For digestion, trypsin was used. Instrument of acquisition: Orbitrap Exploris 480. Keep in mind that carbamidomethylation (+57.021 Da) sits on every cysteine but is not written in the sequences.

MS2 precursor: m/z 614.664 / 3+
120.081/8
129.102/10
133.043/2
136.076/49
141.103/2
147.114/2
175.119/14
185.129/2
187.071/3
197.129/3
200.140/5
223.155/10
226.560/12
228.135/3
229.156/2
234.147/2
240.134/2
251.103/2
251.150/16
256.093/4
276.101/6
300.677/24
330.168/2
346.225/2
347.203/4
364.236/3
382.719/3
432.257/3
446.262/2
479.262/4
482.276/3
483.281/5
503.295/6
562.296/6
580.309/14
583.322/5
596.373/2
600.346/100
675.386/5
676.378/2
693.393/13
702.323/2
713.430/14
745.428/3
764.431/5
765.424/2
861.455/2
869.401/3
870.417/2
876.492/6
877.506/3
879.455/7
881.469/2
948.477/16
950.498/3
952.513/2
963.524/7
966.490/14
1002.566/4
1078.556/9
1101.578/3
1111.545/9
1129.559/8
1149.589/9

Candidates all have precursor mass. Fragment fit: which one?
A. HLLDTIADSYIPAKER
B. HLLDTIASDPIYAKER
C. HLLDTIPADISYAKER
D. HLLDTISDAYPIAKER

A, HLLDTIADSYIPAKER. Matched b and y ions per candidate: 22 for A, 16 for B, 11 for C and 15 for D.

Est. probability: 0.99
Fragment annotation:
* 136.076 = imm(Y)
* 175.119 = y1
* 185.129 = int IA
* 187.071 = int AD
* 200.140 = int AK
* 223.155 = a2
* 240.134 = b4 2+
* 251.103 = int SY
* 251.150 = b2
* 300.677 = y5 2+
* 330.168 = int LDT
* 346.225 = b3-H2O
* 347.203 = b6 2+
* 364.236 = b3
* 382.719 = b7 2+
* 432.257 = y3
* 479.262 = b4
* 503.295 = y4
* 562.296 = b5-H2O
* 580.309 = b5
* 583.322 = y5-NH3
* 600.346 = y5
* 675.386 = b6-H2O
* 693.393 = b6
* 713.430 = y6
* 764.431 = b7
* 861.455 = b8-H2O
* 876.492 = y7
* 879.455 = b8
* 948.477 = b9-H2O
* 963.524 = y8
* 966.490 = b9
* 1078.556 = y9
* 1111.545 = b10-H2O
* 1129.559 = b10
* 1149.589 = y10